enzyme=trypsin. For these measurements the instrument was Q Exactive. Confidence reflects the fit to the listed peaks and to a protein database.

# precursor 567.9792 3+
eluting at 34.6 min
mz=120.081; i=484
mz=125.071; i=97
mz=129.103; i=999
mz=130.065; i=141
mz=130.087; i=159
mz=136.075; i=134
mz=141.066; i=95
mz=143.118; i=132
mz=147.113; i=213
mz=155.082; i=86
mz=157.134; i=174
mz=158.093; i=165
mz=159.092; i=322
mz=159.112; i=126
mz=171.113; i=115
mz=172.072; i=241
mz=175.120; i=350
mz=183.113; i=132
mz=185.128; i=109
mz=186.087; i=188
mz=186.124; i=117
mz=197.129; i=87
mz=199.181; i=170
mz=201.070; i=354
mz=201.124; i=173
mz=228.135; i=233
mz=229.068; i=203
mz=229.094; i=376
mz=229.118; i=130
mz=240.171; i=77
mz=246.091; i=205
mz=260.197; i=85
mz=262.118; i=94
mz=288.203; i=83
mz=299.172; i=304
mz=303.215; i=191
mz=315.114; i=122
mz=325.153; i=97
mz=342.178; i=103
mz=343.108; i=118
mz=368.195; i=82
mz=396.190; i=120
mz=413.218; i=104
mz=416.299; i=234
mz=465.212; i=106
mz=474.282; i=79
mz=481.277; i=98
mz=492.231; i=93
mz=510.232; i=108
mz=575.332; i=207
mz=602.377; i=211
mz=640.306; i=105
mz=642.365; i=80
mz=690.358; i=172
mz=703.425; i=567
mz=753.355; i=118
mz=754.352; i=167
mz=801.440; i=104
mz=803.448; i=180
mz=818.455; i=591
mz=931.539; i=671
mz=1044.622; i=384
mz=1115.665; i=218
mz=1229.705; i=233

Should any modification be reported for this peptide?
No, there is none to report.

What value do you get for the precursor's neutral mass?
1700.916 Da, from (m/z − 1.00728) × 3.

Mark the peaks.
147.113 [y1], 303.215 [y2], 416.299 [y3], 602.377 [y4], 703.425 [y5], 818.455 [y6], 931.539 [y7], 1044.622 [y8], 1115.665 [y9], 1229.705 [y10], 246.091 [b2], 129.103 [y1-H2O], 130.087 [y1-NH3], 229.068 [b2-NH3], 343.108 [b4-NH3], 754.352 [b8-NH3], 228.135 [int GGI], 229.094 [int NGG], 299.172 [int INA], 342.178 [int NGGI], 159.092 [imm(W)]

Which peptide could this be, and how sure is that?
MNGGINALLDTWIRK
Probability: 99%
Not ruled out: none in contention

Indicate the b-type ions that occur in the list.
b2.

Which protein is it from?
Putative Nitrite oxidoreductase, alpha subunit (NITMOv2_4033, A0A0K2GIJ5), residues 242 to 256; number of other genes with the same peptide: 3.

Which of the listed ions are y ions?
y1, y2, y3, y4, y5, y6, y7, y8, y9 and y10.